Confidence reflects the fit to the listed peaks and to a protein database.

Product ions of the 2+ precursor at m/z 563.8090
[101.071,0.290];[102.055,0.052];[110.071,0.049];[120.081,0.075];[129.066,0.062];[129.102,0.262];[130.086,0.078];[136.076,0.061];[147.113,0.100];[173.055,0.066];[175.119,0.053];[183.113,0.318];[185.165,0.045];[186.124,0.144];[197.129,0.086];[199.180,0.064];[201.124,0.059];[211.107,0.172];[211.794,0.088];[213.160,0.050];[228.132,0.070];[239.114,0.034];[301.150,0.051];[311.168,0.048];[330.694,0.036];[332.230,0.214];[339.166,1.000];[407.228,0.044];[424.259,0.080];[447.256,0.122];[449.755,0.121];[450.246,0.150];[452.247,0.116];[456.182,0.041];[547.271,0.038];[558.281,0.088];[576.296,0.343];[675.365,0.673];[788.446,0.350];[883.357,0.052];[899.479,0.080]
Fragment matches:
101.071,Q immonium
102.055,E immonium
129.102,y(1)-H2O
130.086,y(1)-NH3
147.113,y(1)
173.055,internal-DG
183.113,a(2)
185.165,internal-IV-CO
186.124,internal-GK
211.107,b(2)
213.160,internal-IV
228.132,internal-VQ
301.150,internal-DGK
311.168,a(3)
332.230,y(3)
339.166,b(3)
447.256,y(4)
449.755,y(8)-H2O 2+
450.246,y(8)-NH3 2+
452.247,b(4)
558.281,y(5)-H2O
576.296,y(5)
675.365,y(6)
788.446,y(7)
899.479,y(8)-NH3
Suggested sequence: (-17.03)-QVQIVEDGKK (confident, 99%)
Modified residues: cyclisation to pyroglutamate on the N-terminus
Elemental formula: C49H83N13O17
Mass error: +0.4 ppm
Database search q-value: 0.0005
Measured neutral mass: 1125.603 Da
Residues the ladder does not order: Q1-V2, G8-K9

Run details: Protease for the digest: trypsin.